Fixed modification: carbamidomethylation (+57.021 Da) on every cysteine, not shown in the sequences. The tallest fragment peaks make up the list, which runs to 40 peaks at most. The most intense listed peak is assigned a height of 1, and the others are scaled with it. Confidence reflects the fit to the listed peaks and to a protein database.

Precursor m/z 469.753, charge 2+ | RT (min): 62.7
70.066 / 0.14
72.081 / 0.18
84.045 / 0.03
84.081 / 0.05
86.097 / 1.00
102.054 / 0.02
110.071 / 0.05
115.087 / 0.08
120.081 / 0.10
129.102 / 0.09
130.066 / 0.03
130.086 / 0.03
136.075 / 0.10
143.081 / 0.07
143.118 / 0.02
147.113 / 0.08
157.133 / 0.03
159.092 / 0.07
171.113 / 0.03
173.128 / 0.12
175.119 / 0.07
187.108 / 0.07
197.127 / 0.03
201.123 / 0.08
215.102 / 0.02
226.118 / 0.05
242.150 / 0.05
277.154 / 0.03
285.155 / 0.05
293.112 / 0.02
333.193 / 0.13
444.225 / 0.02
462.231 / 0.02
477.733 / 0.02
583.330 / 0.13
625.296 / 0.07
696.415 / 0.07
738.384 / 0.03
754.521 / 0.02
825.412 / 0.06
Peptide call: LSLYEWK (prob. 0.99)
Theoretical neutral mass: 937.4909 Da
Explained intensity: 61%
Cleavages seen: 6 of 6
Precursor neutral mass: 937.491 Da
Peak labels: y1+ = 147.113, y2+ = 333.193, y3+ = 462.231, y4+ = 625.296, y5+ = 738.384, y6+ = 825.412, b2+ = 201.123, y1-H2O+ = 129.102, y1-NH3+ = 130.086, y3-H2O+ = 444.225, a2+ = 173.128, int(LY) = 277.154, int(YE) = 293.112, imm. E-H2O = 84.045, imm. K-NH3 = 84.081, imm. L/I = 86.097, imm. E = 102.054, imm. Y = 136.075, imm. W = 159.092

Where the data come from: Sample species: Dreissena polymorpha. The protease here was trypsin. MS instrument: Q Exactive.